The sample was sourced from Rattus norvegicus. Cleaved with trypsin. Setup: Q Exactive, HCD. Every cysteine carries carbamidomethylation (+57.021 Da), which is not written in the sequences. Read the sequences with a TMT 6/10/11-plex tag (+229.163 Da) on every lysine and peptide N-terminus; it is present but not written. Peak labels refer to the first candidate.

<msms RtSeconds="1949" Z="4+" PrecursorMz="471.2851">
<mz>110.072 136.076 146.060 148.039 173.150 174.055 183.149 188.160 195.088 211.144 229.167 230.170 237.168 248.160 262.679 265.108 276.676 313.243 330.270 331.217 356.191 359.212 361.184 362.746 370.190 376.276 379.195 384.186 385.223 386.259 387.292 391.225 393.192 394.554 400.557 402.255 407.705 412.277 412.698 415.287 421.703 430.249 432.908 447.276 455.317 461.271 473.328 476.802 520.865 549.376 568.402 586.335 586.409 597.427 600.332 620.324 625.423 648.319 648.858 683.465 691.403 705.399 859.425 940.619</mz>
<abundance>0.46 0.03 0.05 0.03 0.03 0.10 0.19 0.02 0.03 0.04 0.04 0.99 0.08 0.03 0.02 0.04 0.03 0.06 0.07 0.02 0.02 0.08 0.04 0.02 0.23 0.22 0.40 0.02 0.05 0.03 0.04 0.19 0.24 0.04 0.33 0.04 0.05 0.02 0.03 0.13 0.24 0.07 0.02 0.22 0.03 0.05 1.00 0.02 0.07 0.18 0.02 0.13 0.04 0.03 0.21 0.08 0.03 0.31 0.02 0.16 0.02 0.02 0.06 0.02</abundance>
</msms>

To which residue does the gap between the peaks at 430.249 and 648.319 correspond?
Subtraction gives 218.070, which matches the residue mass of tryptophan (W) with dioxidation (218.069).

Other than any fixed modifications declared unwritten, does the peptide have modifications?
Yes. On the peptide: dioxidation on W3.

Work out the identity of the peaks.
376.28 → y1 +K
473.33 → y2 +P
237.17 → y2^2+
586.41 → y3 +L
683.47 → y4 +P
520.87 → y5^2+ +K
549.38 → y6^2+ +G
412.28 → y7^3+ +H
359.21 → b1 +E
430.25 → b2 +A
648.32 → b3 +W[Dioxidation]
393.19 → b4^2+ +H
421.70 → b5^2+ +G
600.33 → b6^2+ +K
400.56 → b6^3+
648.86 → b7^2+ +P
432.91 → b7^3+
705.40 → b8^2+ +L
455.32 → y2-18
568.40 → y3-18
384.19 → b4-18^2+
412.70 → b5-18^2+
331.22 → a1
402.26 → a2
620.32 → a3
183.15 → PL-28 internal
195.09 → HG internal
211.14 → PL internal
387.29 → GK-28 internal
415.29 → GK internal
625.42 → GKPL internal
110.07 → H immonium
230.17 → tag ion

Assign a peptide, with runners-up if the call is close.
EAW[Dioxidation]HGKPLPK
How sure: probable